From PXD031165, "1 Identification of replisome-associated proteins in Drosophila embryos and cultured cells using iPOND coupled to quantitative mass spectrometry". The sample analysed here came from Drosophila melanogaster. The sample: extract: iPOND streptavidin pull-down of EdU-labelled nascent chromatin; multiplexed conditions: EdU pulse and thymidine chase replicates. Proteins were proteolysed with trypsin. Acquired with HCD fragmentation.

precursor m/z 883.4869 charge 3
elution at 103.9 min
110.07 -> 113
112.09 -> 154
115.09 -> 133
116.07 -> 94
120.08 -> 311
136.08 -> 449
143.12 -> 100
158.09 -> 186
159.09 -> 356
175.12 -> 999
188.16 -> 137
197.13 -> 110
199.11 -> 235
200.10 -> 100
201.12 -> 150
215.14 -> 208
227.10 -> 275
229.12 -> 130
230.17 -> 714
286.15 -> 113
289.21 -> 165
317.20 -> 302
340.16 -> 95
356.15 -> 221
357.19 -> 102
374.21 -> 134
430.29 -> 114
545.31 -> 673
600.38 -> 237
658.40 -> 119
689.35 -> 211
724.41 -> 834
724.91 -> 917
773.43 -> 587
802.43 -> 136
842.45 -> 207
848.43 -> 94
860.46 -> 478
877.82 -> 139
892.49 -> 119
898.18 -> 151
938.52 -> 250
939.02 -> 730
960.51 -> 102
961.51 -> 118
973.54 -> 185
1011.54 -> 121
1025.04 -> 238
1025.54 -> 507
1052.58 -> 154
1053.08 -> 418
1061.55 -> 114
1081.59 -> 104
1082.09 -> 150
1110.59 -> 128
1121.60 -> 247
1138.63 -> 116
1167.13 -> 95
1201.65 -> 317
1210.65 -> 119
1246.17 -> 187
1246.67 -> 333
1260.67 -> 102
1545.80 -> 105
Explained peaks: 175.12 [y1], 724.91 [y12++ iso1], 724.41 [y12++], 230.17 [cleaved tag], 545.31 [b3], 773.43 [b5], 1025.54 [b16++ iso1], 860.46 [b6], 136.08 [imm Y], 1201.65 [b9], 317.20 [b1], 938.52 [y16++], 1121.60 [y9], 1025.04 [b16++], 600.38 [y5], 842.45 [b6-H2O], 158.09 [y1-NH3], 973.54 [b7], 289.21 [a1], 1052.58 [y18++], 112.09 [imm R-NH3], 201.12 [internal SI], 1082.09 [b17++ iso1], 877.82 [p-NH3+++], 374.21 [y3], 229.12 [internal LD], 658.40 [b4], 892.49 [y7], 430.29 [b2], 286.15 [y2-NH3], 1545.80 [y13-NH3], 1081.59 [b17++], 960.51 [b15++], 357.19 [y3-NH3], 1260.67 [y10-NH3], 200.10 [internal AQ]
ID: (tmt)-SLDLDSIIDAVRTQYELIAQR
How sure: 99%
Modifications: a TMT 6/10/11-plex tag on the N-terminus
Calculated monoisotopic mass: 2647.4384 Da
Precursor mass error: +0.2 ppm
Intensity explained: 66%
Bonds covered: 15 of 20
Precursor neutral mass: 2647.439 Da
Stretches of unproven order: I8-D9, A10-R12, T13-Q14, A19-Q20